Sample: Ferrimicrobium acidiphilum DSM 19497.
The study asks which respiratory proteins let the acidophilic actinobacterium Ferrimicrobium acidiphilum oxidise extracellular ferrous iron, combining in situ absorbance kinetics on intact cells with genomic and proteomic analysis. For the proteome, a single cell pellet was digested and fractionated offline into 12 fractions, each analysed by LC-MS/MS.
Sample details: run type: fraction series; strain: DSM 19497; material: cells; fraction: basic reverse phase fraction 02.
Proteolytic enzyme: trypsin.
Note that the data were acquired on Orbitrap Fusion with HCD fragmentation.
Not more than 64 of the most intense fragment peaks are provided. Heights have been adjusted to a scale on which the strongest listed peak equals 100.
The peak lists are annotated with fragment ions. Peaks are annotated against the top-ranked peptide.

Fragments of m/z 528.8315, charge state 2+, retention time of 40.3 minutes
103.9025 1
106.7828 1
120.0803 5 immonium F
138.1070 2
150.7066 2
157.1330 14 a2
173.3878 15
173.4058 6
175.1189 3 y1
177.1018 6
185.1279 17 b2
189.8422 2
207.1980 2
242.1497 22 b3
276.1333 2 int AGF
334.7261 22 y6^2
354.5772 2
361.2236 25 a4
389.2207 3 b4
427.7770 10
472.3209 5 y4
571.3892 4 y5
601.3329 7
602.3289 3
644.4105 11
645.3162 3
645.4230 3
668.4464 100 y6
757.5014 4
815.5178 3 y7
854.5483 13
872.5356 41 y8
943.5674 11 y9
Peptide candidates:
  LAGFPVVVVR - 99%
Mods: none
Elemental formula: C51H85N13O11
Precursor mass error: -0.7 ppm
Backbone bonds with an ion: 7 of 9
From protein: 3-phenylpropionate/cinnamic acid dioxygenase ferredoxin subunit (hcaC, A0A0D8FYA2)
Location: 20-29
Protein's organism: Ferrimicrobium acidiphilum
Neutral mass: 1055.648 Da
Specificity: one end was not made by the enzyme